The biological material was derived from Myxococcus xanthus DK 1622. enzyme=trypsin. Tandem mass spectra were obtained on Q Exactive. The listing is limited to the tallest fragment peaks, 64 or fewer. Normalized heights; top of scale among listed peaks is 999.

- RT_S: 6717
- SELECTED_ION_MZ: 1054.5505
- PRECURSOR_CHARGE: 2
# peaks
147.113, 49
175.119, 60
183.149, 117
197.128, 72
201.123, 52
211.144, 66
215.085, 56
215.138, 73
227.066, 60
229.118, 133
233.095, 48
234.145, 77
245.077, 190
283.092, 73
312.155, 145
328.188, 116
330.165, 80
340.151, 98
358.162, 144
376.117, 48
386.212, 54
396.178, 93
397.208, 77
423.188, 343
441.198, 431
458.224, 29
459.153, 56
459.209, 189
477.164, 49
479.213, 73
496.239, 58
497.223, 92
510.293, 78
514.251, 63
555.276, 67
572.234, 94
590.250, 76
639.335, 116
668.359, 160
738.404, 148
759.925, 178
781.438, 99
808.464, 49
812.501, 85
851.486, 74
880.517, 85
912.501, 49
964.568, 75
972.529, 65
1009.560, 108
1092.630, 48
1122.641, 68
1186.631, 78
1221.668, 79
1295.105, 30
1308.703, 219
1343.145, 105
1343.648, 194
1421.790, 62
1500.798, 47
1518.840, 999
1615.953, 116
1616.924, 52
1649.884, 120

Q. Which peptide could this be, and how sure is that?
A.
#1 EDLTMPISEQLIVELYSK	99%

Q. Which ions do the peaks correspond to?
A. 147.113 = y1, 183.149 = internal-PI-CO, 197.128 = internal-LT-H2O, 201.123 = internal-IS, 211.144 = internal-PI, 215.085 = internal-TM-H2O, 215.138 = internal-LT, 227.066 = b2-H2O, 229.118 = internal-DL, 233.095 = internal-TM, 234.145 = y2, 245.077 = b2, 330.165 = a3, 340.151 = b3-H2O, 358.162 = b3, 397.208 = y3, 441.198 = b4-H2O, 458.224 = internal-ISEQ, 459.209 = b4, 510.293 = y4, 555.276 = internal-PISEQ, 572.234 = b5-H2O, 590.250 = b5, 639.335 = y5, 668.359 = internal-PISEQL, 738.404 = y6, 759.925 = y13(2+), 851.486 = y7, 964.568 = y8, 1092.630 = y9, 1221.668 = y10, 1308.703 = y11, 1421.790 = y12, 1518.840 = y13, 1649.884 = y14

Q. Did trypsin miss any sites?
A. Zero missed sites.

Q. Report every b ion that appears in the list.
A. b2, b3, b4 and b5.